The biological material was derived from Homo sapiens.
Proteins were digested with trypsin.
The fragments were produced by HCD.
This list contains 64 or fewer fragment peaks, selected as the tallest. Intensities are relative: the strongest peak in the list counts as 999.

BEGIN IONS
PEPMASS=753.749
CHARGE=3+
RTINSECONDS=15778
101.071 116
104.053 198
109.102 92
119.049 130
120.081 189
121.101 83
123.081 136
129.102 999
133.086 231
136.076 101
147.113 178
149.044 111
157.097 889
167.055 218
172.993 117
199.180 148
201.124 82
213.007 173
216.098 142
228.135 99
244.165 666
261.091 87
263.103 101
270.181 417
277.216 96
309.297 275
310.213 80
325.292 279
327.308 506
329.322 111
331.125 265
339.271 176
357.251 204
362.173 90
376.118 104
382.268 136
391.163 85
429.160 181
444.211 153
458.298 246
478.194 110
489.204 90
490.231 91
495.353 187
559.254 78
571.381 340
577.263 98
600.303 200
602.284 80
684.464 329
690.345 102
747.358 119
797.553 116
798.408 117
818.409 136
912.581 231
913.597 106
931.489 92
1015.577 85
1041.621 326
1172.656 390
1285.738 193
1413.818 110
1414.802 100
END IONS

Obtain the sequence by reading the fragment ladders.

From precursor m/z 753.749 and charge 3+, the neutral mass comes to 2258.225 Da.

y ladder (C-terminus first), start = water + proton (19.018):
y1 147.113: +128.095 = K
y2 244.165: +97.052 = P
y3 357.251: +113.086 = L/I
y4 458.298: +101.047 = T
y5 571.381: +113.083 = L/I
y6 684.464: +113.083 = L/I
y7 797.553: +113.089 = L/I
y8 912.581: +115.028 = D
y9 1041.621: +129.040 = E
y10 1172.656: +131.035 = M
y11 1285.738: +113.082 = L/I
Gap from the last y ion to MH+: 973.49 = an unassigned stretch

The b ions, taken from the N-terminus, build up from a proton (1.007):
b 157.097: +156.090 = possibly R, or G + V
b 270.181: +113.084 = L/I
b 600.303: +330.122 = an unassigned stretch
b 747.358: +147.055 = F

Between the cleavages of b 747.358 and y 1285.738, by the precursor mass: 227.14 = possibly A + R, or K + V, or L/I + N, or Q + V

Combined: [gap 156.090]L[gap 330.122]F[gap 227.14]LMEDLLLTLPK. These steps give only the mass of each gap. L = Leu or Ile.

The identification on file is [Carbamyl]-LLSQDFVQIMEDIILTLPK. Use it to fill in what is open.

The gap of 156.090 is [Carbamyl]-L, calculated 156.090.
The gap of 330.122 is SQD, calculated 330.118.
The gap of 227.14 is VQ, calculated 227.127.
The whole peptide comes to 2258.223 Da, against 2258.225 measured.

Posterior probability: 99%
Fragment annotation: 101.071 [imm(Q)], 104.053 [imm(M)], 120.081 [imm(F)], 129.102 [a1], 147.113 [y1], 157.097 [b1], 201.124 [internal LS], 216.098 [internal SQ], 228.135 [internal VQ], 244.165 [y2], 261.091 [internal ME], 263.103 [internal DF], 270.181 [b2], 331.125 [internal SQD], 357.251 [y3], 362.173 [internal DFV], 376.118 [internal MED], 391.163 [internal QDF], 444.211 [internal LSQD], 458.298 [y4], 478.194 [internal SQDF], 489.204 [internal IMED], 490.231 [internal QDFV], 571.381 [y5], 600.303 [b5], 684.464 [y6], 747.358 [b6], 797.553 [y7], 912.581 [y8], 1041.621 [y9], 1172.656 [y10], 1285.738 [y11], 1413.818 [y12]